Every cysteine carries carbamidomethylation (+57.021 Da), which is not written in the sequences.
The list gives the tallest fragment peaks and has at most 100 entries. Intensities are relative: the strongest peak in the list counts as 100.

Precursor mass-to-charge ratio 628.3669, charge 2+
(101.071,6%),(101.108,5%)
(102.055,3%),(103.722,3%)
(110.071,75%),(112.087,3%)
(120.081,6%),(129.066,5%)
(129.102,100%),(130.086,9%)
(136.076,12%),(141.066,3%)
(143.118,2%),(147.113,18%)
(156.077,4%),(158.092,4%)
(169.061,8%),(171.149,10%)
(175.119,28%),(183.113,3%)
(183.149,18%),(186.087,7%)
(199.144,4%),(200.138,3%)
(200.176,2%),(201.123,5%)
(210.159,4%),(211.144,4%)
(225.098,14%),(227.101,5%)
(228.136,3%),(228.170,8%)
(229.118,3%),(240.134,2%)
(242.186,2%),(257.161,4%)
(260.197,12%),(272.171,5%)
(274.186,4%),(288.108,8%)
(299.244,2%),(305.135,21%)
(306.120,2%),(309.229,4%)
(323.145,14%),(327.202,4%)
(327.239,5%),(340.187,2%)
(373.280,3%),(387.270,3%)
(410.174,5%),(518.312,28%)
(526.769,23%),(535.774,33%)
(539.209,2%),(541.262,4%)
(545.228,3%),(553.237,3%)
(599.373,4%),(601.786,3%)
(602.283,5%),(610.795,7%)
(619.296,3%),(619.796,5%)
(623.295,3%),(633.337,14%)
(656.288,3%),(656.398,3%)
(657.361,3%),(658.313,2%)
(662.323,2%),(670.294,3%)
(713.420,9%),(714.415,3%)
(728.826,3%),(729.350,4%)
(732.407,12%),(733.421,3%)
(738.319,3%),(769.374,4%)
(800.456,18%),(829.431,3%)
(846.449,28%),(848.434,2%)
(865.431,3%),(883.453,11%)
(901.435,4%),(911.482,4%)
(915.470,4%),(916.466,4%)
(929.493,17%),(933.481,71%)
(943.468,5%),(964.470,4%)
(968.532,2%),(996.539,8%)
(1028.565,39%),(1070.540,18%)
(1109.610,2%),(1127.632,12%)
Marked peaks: 147.113 y1+ +K | 260.197 y2+ +L | 373.280 y3+ +I | 599.373 y5+ +PE | 656.398 y6+ +G | 713.420 y7+ +G | 800.456 y8+ +S | 929.493 y9+ +E | 1028.565 y10+ +V | 1127.632 y11+ +V | 228.170 b2+ +KV | 327.239 b3+ +V | 657.361 b7+ | 883.453 b9+ +PE | 996.539 b10+ +I | 1109.610 b11+ +L | 129.102 y1-H2O+ | 130.086 y1-NH3+ | 242.186 y2-H2O+ | 911.482 y9-H2O+ | 210.159 b2-H2O+ | 211.144 b2-NH3+ | 309.229 b3-H2O+ | 865.431 b9-H2O+ | 101.108 a1+ | 200.176 a2+ | 299.244 a3+ | 340.187 PEI internal | 102.055 E immonium
Peptide matches:
1. KVVESGGPEILK (confident)
Modified residues: none; Matched intensity: 34%; Bond coverage: 10 of 11; Organism: Homo sapiens; Order not fixed by the main ion series: P8-E9
Further peaks fit a co-eluting peptide: GQHSNVDMLVR (2+, m/z 628.31): 175.119 y1+ | 186.087 b2+ | 274.186 y2+ | 323.145 b3+ | 387.270 y3+ | 518.312 y4+ | 633.337 y5+ | 732.407 y6+ | 738.319 b7+ | 846.449 y7+ | 933.481 y8+ | 1070.540 y9+

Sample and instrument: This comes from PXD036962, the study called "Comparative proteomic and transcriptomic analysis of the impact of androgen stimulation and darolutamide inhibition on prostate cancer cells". Biological source: Homo sapiens. Conditions of this sample: strain: VCaP; material: prostate cancer cell line. Digestion of the proteins employed trypsin. Run on Q Exactive Plus, fragmented with HCD.